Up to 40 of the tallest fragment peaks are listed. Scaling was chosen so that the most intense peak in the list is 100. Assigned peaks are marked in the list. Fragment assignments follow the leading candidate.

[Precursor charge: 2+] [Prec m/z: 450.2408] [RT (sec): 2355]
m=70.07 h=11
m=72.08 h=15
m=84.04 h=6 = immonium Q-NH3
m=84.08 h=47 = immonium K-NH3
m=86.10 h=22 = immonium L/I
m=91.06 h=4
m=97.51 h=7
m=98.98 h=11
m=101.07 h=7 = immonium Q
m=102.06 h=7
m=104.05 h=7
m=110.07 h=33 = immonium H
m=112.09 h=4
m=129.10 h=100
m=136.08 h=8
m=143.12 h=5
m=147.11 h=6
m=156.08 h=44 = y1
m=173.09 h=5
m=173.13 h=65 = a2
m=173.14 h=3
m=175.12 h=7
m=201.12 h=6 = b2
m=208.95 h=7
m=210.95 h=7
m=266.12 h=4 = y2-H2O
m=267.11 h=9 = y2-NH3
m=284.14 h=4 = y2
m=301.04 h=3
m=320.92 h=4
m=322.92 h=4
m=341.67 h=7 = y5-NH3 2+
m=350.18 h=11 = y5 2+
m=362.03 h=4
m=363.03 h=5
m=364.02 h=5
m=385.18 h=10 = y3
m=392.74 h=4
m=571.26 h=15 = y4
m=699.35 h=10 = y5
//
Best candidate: SIKWTQH
ID confidence: very high, 99%
Modifications: none
Theoretical neutral mass: 898.4661 Da
Bonds covered: 5 of 6
Precursor neutral mass: 898.467 Da
Order taken from the database: S1-I2

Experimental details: Species listed for the study: Homo sapiens and Mus musculus. Digest: trypsin. Acquired on Q Exactive.